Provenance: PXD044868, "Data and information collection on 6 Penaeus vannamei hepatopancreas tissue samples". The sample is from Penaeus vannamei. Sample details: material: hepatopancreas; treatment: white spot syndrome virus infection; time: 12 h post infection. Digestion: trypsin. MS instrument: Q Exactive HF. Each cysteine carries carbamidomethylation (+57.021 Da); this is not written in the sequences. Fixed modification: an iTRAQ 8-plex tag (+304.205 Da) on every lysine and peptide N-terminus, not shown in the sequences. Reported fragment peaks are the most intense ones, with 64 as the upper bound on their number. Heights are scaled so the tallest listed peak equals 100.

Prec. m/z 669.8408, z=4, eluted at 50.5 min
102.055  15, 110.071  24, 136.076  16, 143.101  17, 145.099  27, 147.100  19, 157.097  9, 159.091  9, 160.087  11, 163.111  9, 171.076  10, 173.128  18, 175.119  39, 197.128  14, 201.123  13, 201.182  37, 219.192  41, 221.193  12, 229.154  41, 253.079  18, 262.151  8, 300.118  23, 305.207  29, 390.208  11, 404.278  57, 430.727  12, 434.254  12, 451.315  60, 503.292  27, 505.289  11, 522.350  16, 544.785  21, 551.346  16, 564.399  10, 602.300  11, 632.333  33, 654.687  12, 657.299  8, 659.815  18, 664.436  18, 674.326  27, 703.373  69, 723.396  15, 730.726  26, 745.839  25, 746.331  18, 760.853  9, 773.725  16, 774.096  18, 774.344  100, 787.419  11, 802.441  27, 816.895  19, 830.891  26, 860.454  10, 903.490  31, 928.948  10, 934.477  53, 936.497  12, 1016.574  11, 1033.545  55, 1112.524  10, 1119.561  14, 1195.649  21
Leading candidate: EAFAHLDN[Deamidated]DGDGILTVAELQSR, very high
Cleavages seen: 18 of 21 | Protein's organism: Penaeus vannamei | Precursor neutral mass: 2675.334 Da
Marked peaks:
ion	m/z
E immonium	102.055
H immonium	110.071
y1	175.119
y2	262.151
y3	390.208
b5^2	430.727
b1	434.254
y4	503.292
b2	505.289
b7^2	544.785
b8^2	602.300
y5	632.333
b9^2	659.815
y6	703.373
b4	723.396
b11^2	745.839
b12^2	774.344
y7	802.441
b13^2	830.891
b5	860.454
y8	903.490
b15-H2O^2	928.948
y9	1016.574